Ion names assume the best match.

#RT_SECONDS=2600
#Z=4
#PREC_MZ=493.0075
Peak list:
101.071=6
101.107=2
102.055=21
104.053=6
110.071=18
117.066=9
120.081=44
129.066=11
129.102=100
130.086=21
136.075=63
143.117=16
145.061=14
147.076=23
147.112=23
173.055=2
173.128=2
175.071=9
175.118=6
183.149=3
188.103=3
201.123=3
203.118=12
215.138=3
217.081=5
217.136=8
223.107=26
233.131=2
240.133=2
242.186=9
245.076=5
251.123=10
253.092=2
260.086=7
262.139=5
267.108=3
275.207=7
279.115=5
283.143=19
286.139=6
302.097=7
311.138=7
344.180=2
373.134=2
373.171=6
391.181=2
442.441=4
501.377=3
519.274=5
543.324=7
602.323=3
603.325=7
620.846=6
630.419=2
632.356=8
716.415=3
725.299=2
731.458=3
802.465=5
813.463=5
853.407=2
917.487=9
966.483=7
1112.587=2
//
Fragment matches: 129.10 is y1-H2O, 136.08 is immonium Y, 120.08 is immonium F, 147.08 is a2, 147.11 is y1, 102.06 is immonium E, 130.09 is y1-NH3, 110.07 is immonium H, 175.07 is b2, 275.21 is y2, 373.17 is internal KDE, 620.85 is y10^2, 104.05 is immonium M, 731.46 is y6, 501.38 is y4, 1112.59 is y9, 344.18 is internal TEL, 101.11 is immonium K, 630.42 is y5
ID: SSYFMLKDEHTELLKK 0.99
Modified residues: none; Monoisotopic mass: 1968.0026 Da; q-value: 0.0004; From protein: Benzoyl-CoA reductase, subunit C (HMPREF9195_01437, A0AA87NRR8); Residues whose order the peaks leave open: Y3-L6, D8-H10
Apparently also in the isolation window: SGDEGIDGIIKEDK [z=3] - 145.06 is b2, 260.09 is b3, 262.14 is y2, 391.18 is y3, 519.27 is y4, 632.36 is y5, 802.47 is y7, 917.49 is y8

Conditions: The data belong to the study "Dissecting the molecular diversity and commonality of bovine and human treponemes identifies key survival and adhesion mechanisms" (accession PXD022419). Proteolysis: trypsin. Measured on Q Exactive.